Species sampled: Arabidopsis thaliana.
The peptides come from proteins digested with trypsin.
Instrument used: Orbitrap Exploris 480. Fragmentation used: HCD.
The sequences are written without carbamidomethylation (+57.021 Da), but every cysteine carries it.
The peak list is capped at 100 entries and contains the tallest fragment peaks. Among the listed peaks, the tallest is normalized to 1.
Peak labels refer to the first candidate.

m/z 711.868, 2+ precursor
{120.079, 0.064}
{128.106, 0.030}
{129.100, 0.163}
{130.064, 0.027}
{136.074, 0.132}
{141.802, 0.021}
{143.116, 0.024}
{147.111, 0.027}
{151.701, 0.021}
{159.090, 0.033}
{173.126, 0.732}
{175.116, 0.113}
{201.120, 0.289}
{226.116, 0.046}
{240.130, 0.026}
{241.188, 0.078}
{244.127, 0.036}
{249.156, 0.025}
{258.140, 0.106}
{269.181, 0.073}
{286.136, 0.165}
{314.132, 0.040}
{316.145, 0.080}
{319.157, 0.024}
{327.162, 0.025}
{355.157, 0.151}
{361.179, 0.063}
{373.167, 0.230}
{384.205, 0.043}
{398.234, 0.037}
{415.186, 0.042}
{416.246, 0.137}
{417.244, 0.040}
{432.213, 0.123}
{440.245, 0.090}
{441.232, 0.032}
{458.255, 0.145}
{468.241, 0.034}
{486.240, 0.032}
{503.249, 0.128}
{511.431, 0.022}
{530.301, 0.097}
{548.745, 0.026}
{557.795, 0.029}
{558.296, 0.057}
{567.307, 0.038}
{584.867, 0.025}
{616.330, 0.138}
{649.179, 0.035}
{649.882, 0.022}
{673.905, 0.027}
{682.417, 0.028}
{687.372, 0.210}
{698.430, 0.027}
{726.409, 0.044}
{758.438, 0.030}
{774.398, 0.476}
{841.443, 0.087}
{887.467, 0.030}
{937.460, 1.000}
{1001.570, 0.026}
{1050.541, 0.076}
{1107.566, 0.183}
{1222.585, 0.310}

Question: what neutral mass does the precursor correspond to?
1421.721 Da, i.e. (m/z − 1.00728) × 2.

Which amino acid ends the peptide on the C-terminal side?
Arginine, i.e. R.

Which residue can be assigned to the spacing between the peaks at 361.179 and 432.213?
Peak-to-peak difference 71.034; matches alanine (A), residue mass 71.037.

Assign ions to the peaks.
immonium Y = 136.074, a2 = 173.126, y1 = 175.116, b2 = 201.120, internal IDG = 286.136, b3 = 316.145, b4-H2O = 355.157, y3 = 361.179, b4 = 373.167, y4-NH3 = 415.186, y4 = 432.213, b5-H2O = 468.241, y5 = 503.249, y6 = 616.330, y7 = 687.372, y8 = 774.398, y9 = 937.460, y10 = 1050.541, y11 = 1107.566, y12 = 1222.585

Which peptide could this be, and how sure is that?
SIDGIYSALAAGER
ID confidence: high